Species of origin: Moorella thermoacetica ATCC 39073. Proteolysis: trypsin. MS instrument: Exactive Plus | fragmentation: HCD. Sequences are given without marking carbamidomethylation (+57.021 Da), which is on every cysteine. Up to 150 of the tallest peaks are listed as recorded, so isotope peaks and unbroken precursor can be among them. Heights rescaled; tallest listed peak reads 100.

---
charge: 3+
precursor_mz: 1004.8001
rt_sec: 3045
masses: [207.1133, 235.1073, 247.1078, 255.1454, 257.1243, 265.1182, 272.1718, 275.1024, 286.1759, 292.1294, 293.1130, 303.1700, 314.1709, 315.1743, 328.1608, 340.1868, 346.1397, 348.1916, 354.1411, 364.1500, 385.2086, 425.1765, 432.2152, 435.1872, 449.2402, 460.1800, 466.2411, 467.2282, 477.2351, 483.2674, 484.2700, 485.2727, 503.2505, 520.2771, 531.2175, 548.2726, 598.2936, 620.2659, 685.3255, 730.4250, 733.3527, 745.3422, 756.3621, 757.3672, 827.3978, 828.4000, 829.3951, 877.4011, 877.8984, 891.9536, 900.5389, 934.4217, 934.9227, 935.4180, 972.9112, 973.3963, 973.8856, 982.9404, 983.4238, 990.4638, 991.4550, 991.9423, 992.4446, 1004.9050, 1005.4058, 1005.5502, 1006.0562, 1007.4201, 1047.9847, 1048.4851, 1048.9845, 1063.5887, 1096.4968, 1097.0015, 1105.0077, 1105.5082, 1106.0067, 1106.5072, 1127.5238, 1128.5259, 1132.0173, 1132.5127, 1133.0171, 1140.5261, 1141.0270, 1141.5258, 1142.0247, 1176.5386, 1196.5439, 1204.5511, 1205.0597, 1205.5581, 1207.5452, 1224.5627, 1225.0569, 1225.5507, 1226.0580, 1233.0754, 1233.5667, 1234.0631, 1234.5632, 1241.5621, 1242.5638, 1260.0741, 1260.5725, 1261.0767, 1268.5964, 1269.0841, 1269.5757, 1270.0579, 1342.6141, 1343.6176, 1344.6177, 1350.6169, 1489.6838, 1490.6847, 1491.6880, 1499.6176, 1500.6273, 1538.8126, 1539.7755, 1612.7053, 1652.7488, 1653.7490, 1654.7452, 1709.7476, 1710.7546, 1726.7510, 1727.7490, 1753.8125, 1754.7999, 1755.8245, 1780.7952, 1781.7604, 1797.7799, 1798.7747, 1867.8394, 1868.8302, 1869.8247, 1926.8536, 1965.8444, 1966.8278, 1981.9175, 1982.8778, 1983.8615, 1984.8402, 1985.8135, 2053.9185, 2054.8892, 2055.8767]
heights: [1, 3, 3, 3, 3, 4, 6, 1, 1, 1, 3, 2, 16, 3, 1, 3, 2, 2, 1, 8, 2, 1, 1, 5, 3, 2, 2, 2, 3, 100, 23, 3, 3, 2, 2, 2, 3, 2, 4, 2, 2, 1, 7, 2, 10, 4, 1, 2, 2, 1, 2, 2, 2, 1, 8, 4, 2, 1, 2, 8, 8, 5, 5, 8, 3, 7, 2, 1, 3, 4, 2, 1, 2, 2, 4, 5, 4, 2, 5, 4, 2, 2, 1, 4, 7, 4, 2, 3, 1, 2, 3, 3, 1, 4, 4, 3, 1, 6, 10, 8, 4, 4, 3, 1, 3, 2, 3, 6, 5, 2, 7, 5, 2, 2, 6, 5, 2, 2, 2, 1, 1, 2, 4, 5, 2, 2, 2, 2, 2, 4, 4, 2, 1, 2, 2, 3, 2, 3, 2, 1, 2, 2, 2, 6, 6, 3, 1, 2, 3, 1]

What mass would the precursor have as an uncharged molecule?
3011.378 Da, obtained as 3 × (m/z − 1.00728).

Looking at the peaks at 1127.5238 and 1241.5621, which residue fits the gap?
A gap of 114.0383 fits asparagine (N), residue mass 114.0429.

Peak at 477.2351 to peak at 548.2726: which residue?
The gap is 71.0375, which matches alanine (A), residue mass 71.0371.

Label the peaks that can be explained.
483.2674 y(4), 484.2700 y(4) 13C, 314.1709 b(3), 1233.5667 y(23)^2+ 13C, 827.3978 y(8), 990.4638 y(9), 364.1500 int(AEY), 1234.0631 y(23)^2+ 13C2, 1141.0270 y(20)^2+ 13C, 1342.6141 y(12), 756.3621 y(7), 1489.6838 y(13), 272.1718 y(2), 1233.0754 y(23)^2+, 1127.5238 y(10), 1490.6847 y(13) 13C, 435.1872 int(AEYA), 1343.6176 y(12) 13C, 1653.7490 b(16)-NH3, 1105.5082 y(19)^2+ 13C, 685.3255 y(6), 828.4000 y(8) 13C, 1241.5621 y(11), 1140.5261 y(20)^2+, 1652.7488 y(14), 1105.0077 y(19)^2+, 1128.5259 y(10) 13C, 1141.5258 y(20)^2+ 13C2, 1048.4851 y(18)^2+ 13C, 1234.5632 y(23)^2+ 13C3, 265.1182 int(TY), 1106.0067 y(19)^2+ 13C2, 477.2351 b(4), 449.2402 a(4), 255.1454 y(2)-NH3, 293.1130 int(EY), 485.2727 y(4) 13C2, 235.1073 int(YA), 1205.0597 y(22)^2+ 13C, 247.1078 int(TY-H2O), 1242.5638 y(11) 13C, 257.1243 int(AAN), 315.1743 b(3) 13C, 1205.5581 y(22)^2+ 13C2, 598.2936 y(5), 1868.8302 b(18)-NH3, 1260.5725 y(24)-NH3^2+ 13C, 1047.9847 y(18)^2+, 757.3672 y(7) 13C, 346.1397 int(AEY-H2O), 520.2771 a(5), 1491.6880 y(13) 13C2, 934.4217 y(16)^2+, 1132.5127 y(20)-NH3^2+ 13C, 1048.9845 y(18)^2+ 13C2, 1344.6177 y(12) 13C2, 934.9227 y(16)^2+ 13C, 1654.7452 b(16)-NH3 13C, 1869.8247 b(18)-NH3 13C, 1106.5072 y(19)^2+ 13C3, 466.2411 y(4)-NH3, 1867.8394 y(16), 733.3527 b(8), 1204.5511 y(22)^2+, 1097.0015 y(19)-NH3^2+ 13C, 877.4011 y(15)^2+, 877.8984 y(15)^2+ 13C, 1096.4968 y(19)-NH3^2+, 1132.0173 y(20)-NH3^2+, 548.2726 b(5), 1142.0247 y(20)^2+ 13C3, 1261.0767 y(24)-NH3^2+ 13C2, 745.3422 y(13)^2+, 935.4180 y(16)^2+ 13C2, 1133.0171 y(20)-NH3^2+ 13C2, 207.1133 int(YA-CO), 286.1759 a(3), 1260.0741 y(24)-NH3^2+, 292.1294 int(YAG), 275.1024 int(EY-H2O)

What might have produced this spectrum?
* LAEYAGGAANLNNTYFTNHYAASDPNPR [0.99]

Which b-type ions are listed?
b3, b4, b5 and b8.

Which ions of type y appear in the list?
y2, y4, y5, y6, y7, y8, y9, y10, y11, y12, y13, y14, y15, y16, y18, y19, y20, y22 and y23.